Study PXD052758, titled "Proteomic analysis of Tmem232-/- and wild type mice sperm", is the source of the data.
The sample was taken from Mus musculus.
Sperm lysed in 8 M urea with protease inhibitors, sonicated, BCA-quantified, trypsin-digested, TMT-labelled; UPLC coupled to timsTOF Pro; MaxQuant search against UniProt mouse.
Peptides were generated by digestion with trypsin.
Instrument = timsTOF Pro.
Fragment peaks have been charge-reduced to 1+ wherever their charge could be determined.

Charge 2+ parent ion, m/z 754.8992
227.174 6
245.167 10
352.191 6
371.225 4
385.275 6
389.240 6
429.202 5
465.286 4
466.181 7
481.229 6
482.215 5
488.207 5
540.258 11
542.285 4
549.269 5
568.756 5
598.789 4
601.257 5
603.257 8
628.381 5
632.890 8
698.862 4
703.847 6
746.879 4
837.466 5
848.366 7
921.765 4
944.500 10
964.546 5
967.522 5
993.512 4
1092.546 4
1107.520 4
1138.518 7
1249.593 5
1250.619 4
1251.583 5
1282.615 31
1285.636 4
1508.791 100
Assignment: IISNNLSNIEELK + a sodium ion in place of a proton (+21.982 Da) (site open)
Est. probability: 0.40
Neutral mass: 1507.784 Da
Peaks accounted for:
227.174 → b2+
371.225 → y3-H2O+
389.240 → y3+
429.202 → int(ISNN)
540.258 → y4+
542.285 → b5+
1249.593 → b11+
1282.615 → y11+
1508.791 → parent+